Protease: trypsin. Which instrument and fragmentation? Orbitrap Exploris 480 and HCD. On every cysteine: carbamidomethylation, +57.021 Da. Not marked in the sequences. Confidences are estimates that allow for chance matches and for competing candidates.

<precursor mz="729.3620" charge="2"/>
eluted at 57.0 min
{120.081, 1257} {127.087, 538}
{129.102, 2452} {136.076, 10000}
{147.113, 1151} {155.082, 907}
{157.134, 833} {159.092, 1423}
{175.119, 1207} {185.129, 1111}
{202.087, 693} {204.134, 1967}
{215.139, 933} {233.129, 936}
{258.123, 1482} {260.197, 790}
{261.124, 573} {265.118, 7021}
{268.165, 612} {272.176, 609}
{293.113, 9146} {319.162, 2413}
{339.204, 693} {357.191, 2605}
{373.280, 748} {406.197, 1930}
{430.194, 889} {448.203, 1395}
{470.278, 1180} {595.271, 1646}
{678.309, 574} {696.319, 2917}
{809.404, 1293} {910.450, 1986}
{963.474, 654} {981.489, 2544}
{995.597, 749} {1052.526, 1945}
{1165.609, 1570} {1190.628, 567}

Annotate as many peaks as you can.
y1+ (147.113), y2+ (204.134), y3+ (319.162), y4+ (448.203), y5+ (595.271), y6+ (696.319), y7+ (809.404), y8+ (910.450), y9+ (981.489), y10+ (1052.526), y11+ (1165.609), b2+ (293.113), b3+ (406.197), y1-H2O+ (129.102), y4-H2O+ (430.194), y6-H2O+ (678.309), y9-H2O+ (963.474), a2+ (265.118), int LA-CO (157.134), int LA (185.129), int TI (215.139), immonium F (120.081), immonium Y (136.076)

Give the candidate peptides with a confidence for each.
YELAATITFEN(deam)GK [0.99]

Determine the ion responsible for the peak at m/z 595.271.
That's y5+ at m/z 595.271, in other words the last 5 residues (FENGK), charge 1+.

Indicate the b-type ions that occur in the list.
b2 and b3.

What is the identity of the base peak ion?
The ion observed at m/z 136.076 is immonium Y. It represents the immonium ion of tyrosine.